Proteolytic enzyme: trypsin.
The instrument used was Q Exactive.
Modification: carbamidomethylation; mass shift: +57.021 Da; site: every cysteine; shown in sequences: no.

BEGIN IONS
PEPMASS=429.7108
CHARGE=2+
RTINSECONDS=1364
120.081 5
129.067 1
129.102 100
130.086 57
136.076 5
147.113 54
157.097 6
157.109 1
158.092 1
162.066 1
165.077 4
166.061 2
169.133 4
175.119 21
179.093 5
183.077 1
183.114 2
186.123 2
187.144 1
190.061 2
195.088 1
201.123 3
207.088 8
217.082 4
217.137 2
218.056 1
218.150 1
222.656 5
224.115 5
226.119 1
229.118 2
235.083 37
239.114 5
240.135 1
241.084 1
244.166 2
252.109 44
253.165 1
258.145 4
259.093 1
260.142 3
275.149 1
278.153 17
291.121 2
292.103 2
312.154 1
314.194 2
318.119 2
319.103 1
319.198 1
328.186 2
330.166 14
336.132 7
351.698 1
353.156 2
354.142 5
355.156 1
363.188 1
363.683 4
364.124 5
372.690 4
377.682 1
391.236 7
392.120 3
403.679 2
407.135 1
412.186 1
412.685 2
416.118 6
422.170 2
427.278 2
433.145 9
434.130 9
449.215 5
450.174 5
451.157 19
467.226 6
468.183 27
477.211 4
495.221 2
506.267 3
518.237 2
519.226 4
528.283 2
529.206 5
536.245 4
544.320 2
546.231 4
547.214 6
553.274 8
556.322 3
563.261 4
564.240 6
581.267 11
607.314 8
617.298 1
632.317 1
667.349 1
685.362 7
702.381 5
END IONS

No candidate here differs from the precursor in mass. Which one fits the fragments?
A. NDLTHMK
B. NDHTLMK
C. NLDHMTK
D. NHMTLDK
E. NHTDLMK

NHTDLMK (E).

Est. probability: 99%
Identified fragments: y1-18 (129.102) | y1-17 (130.086) | y1 (147.113) | int DL-28 (201.123) | int TD (217.082) | a2 (224.115) | int DL (229.118) | b2-17 (235.083) | int HT (239.114) | b2 (252.109) | y2-18 (260.142) | y2 (278.153) | int TDL-18 (312.154) | int TDL (330.166) | b3-17 (336.132) | b3 (353.156) | int HTD (354.142) | y6-18^2+ (363.683) | y6^2+ (372.690) | y3 (391.236) | b4-18 (450.174) | b4-17 (451.157) | int HTDL (467.226) | b4 (468.183) | y4 (506.267) | a5 (553.274) | b5-18 (563.261) | b5-17 (564.240) | b5 (581.267) | y5 (607.314)